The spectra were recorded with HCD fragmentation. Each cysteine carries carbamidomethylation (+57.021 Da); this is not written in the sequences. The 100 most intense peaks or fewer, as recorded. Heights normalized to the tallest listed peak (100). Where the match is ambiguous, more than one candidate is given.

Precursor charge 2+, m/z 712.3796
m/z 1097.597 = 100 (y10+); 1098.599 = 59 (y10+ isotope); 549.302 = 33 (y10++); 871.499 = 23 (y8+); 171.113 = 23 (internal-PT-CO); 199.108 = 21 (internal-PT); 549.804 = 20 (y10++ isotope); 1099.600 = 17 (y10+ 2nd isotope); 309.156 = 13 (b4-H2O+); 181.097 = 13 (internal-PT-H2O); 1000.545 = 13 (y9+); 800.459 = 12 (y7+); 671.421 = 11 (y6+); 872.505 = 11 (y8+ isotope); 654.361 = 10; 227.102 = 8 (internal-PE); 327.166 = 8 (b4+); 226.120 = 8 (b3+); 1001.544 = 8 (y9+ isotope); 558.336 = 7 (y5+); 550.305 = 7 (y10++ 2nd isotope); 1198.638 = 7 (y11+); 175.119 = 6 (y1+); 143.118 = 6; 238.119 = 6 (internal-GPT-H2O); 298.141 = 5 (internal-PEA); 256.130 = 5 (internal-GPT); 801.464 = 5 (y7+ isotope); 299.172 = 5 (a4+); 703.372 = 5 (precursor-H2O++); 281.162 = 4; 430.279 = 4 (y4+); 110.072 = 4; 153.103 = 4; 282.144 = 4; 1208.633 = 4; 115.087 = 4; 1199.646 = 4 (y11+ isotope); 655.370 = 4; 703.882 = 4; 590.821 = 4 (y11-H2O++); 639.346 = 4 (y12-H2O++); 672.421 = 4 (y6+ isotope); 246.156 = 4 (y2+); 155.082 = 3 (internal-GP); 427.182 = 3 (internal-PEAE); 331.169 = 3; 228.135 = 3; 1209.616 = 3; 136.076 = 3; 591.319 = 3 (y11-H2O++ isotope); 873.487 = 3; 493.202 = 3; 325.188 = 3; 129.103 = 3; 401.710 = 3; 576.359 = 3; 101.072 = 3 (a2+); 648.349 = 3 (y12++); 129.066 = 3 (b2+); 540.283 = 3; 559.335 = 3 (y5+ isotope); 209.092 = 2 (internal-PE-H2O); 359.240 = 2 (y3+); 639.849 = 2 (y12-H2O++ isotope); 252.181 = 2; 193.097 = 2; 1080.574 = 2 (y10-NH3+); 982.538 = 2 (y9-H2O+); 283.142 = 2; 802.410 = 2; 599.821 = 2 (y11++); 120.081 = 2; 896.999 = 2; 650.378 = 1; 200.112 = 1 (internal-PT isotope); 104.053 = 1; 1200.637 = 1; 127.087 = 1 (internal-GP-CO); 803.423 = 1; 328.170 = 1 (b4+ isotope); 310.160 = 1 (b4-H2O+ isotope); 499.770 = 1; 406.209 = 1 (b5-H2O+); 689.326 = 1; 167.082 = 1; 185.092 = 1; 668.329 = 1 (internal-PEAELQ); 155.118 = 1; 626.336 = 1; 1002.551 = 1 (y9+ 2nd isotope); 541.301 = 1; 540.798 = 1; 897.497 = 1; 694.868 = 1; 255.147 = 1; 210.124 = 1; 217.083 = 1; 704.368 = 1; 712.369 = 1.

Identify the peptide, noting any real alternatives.
1. AGPTPEAELQALAR, probability 99%

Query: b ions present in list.
b2, b3 and b4.

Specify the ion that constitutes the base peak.
m/z 1097.597, ion y10+, the last 10 residues (PEAELQALAR), charge 1+.

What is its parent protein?
Ribosome biogenesis regulatory protein homolog (RRS1, Q15050), residues 53 to 66.

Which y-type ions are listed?
y1, y2, y3, y4, y5, y6, y7, y8, y9, y10, y11 and y12.